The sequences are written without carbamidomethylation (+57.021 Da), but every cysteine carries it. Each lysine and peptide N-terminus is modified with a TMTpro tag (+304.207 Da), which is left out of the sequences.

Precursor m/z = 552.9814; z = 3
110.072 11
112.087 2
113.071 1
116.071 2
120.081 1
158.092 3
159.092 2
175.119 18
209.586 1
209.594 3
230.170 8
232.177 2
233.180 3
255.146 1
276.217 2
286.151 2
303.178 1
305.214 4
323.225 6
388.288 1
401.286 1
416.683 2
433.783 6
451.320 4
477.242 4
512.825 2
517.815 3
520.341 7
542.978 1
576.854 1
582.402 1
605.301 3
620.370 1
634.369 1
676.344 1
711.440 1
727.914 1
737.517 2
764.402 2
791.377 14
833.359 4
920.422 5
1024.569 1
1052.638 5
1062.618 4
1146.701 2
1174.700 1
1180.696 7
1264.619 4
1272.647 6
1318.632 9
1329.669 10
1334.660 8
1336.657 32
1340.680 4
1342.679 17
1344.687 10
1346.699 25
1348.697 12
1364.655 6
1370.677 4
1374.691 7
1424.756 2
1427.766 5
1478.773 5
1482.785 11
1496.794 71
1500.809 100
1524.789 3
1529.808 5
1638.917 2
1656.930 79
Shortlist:
1) KEWQSSQR - 90%
Modified residues: only the fixed ones; Chemical formula: C60[13C]14H119N17[15N]4O21; Theoretical neutral mass: 1655.9240 Da; Precursor mass error: -1.0 ppm; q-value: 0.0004; Protein's organism: Python bivittatus; Neutral mass: 1655.922 Da; Residues whose order the peaks leave open: none
Annotation: 112.09 = R-NH3 immonium; 158.09 = y1-NH3; 159.09 = W immonium; 175.12 = y1; 286.15 = y2-NH3; 303.18 = y2; 305.21 = tag ion; 433.78 = b2^2+; 477.24 = y4; 517.82 = b3-H2O^2+; 605.30 = y5; 634.37 = b5^2+; 737.52 = b1; 791.38 = y6; 920.42 = y7; 1052.64 = b3; 1180.70 = b4; 1656.93 = p

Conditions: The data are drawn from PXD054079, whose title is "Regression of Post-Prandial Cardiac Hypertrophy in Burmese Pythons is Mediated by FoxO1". The material is from Python bivittatus. Sample conditions: material: heart ventricle tissue; mixed: pooled feeding timepoints (TMT multiplex). The digestion used trypsin. Instrument used: Q Exactive HF-X. The software merged each recognised isotope cluster into one peak at charge 1.